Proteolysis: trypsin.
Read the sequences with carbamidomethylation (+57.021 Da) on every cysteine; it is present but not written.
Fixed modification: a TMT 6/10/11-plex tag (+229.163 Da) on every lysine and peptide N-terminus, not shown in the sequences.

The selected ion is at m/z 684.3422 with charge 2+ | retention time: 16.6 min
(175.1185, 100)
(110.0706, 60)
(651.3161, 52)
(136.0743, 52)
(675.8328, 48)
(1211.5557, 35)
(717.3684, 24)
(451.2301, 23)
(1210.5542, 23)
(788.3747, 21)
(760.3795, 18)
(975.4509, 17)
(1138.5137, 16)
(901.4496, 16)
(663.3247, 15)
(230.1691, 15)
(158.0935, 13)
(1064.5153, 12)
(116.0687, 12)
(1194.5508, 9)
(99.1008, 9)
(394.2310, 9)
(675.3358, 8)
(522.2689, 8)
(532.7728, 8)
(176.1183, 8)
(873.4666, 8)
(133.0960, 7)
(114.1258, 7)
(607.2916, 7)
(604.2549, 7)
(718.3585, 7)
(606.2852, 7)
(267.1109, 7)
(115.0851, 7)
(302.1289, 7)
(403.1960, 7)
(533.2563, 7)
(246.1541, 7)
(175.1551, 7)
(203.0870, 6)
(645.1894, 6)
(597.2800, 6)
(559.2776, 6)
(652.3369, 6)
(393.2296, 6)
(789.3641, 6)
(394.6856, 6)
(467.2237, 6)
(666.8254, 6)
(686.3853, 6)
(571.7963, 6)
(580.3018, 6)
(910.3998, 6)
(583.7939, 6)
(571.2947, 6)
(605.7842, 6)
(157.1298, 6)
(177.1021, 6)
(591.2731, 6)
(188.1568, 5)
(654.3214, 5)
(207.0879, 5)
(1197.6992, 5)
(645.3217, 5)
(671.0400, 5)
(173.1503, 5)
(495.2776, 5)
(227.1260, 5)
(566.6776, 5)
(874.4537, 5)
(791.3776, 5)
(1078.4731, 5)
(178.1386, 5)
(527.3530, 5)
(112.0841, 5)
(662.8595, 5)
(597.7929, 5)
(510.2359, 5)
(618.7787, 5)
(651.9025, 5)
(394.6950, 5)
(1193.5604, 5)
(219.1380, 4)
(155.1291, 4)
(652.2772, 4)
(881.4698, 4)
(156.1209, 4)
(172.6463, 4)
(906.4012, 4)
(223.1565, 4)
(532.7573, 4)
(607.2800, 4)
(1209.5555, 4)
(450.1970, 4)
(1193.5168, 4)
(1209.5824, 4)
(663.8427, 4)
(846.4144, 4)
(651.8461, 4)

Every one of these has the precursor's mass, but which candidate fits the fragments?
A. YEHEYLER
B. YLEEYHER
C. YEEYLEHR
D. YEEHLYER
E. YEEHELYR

Option: D; peptide: YEEHLYER. Matched fragment ions of the b and y series: 12 for A, 7 for B, 9 for C, 17 for D and 12 for E.

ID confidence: 0.99
Assigned peaks:
mz,ion
175.1185,y1
110.0706,imm(H)
651.3161,b3
136.0743,imm(Y)
675.8328,precursor-NH3^2+
717.3684,y5
451.2301,b5^2+
788.3747,b4
760.3795,a4
975.4509,y7
901.4496,b5
230.1691,intact tag
158.0935,y1-NH3
1064.5153,b6
675.3358,precursor-H2O^2+
522.2689,b2
532.7728,b6^2+
873.4666,a5
597.2800,b7^2+
393.2296,b1
467.2237,y3
580.3018,y4
394.6950,b4^2+
1193.5604,b7
450.1970,y3-NH3
846.4144,y6